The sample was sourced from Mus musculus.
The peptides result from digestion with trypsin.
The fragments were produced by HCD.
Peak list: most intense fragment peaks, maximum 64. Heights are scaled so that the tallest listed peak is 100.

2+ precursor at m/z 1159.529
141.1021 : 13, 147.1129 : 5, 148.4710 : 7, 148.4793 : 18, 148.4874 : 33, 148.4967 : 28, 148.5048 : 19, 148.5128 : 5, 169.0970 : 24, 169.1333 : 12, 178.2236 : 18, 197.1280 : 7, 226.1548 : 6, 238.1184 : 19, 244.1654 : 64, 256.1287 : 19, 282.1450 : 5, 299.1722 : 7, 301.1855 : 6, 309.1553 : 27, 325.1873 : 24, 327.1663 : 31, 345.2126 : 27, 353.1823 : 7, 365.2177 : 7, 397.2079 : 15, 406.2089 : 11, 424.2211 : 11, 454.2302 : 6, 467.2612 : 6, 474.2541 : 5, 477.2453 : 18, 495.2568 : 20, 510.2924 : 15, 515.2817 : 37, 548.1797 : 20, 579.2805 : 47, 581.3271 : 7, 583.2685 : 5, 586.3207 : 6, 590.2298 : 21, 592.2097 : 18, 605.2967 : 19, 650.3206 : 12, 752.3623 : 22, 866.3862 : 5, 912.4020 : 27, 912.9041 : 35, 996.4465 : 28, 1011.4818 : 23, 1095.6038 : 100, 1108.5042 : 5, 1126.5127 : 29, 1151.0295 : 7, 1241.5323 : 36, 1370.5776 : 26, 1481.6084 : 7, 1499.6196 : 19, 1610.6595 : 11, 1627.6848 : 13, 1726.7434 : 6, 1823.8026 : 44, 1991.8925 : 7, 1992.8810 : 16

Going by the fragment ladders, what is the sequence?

Precursor m/z 1159.529, charge 2+, neutral mass 2317.043 Da.

Reading the y ions from the C-terminus, with water plus a proton (19.018) as the start:
y1 147.1129: +128.0951 = K
y2 244.1654: +97.0525 = P
y3 345.2126: +101.0472 = T
y4 474.2541: +129.0415 = E
y5 605.2967: +131.0426 = M
y6 752.3623: +147.0656 = F
y? 1011.4818: +259.1195 = maybe K + M; order not shown
y? 1126.5127: +115.0309 = D
y? 1241.5323: +115.0196 = perhaps D
y? 1370.5776: +129.0453 = E
y? 1499.6196: +129.0420 = E
y? 1627.6848: +128.0652 = Q
y? 1726.7434: +99.0586 = V
y? 1823.8026: +97.0592 = P
y? 1991.8925: +168.0899 = maybe A + P; order not shown
End of the y ladder to MH+: 326.16 = an unread stretch

b series read N-terminus first; origin at a proton (1.007):
b2 169.0970: +168.0897 = maybe A + P; order not shown
b4 327.1663: +158.0693 = maybe A + S, or G + T; order not shown
b5 424.2211: +97.0548 = P
b6 495.2568: +71.0357 = A

These singly charged ions give only part of the sequence: (168.0897 Da)(158.0693 Da)PAPVQEE(115.0196 Da)D(259.1195 Da)FMETPK.

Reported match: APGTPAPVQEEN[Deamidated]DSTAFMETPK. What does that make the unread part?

168.0897: AP, 168.090 by calculation
158.0693: GT, 158.069 by calculation
115.0196: N[Deamidated], 115.027 by calculation
259.1195: STA, 259.117 by calculation
Whole peptide: calculated 2317.042 Da, measured 2317.043.

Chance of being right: 0.99
Peak annotations:
y(1) +K	147.1129
y(2) +P	244.1654
y(3) +T	345.2126
y(4) +E	474.2541
y(5) +M	605.2967
y(6) +F	752.3623
y(9) +STA	1011.4818
y(10) +D	1126.5127
y(11) +N[Deamidated]	1241.5323
y(12) +E	1370.5776
y(13) +E	1499.6196
y(14) +Q	1627.6848
y(15) +V	1726.7434
y(16) +P	1823.8026
y(16)^2	912.4020
y(18) +PA	1991.8925
y(18)^2	996.4465
b(2) +AP	169.0970
b(4) +GT	327.1663
b(5) +P	424.2211
b(6) +A	495.2568
y(2)-18	226.1548
y(10)-18	1108.5042
y(13)-18	1481.6084
y(14)-17	1610.6595
b(4)-18	309.1553
b(5)-18	406.2089
b(6)-18	477.2453
a(2)	141.1021
a(4)	299.1722
a(6)	467.2612
int. PV-28	169.1333
int. PV	197.1280
int. PGT-18	238.1184
int. PGT	256.1287
int. PVQ	325.1873
int. PGTP	353.1823
int. PAPV	365.2177
int. PVQE	454.2302
int. PVQEE	583.2685
y(16)^2+i	912.9041
y(18)+i	1992.8810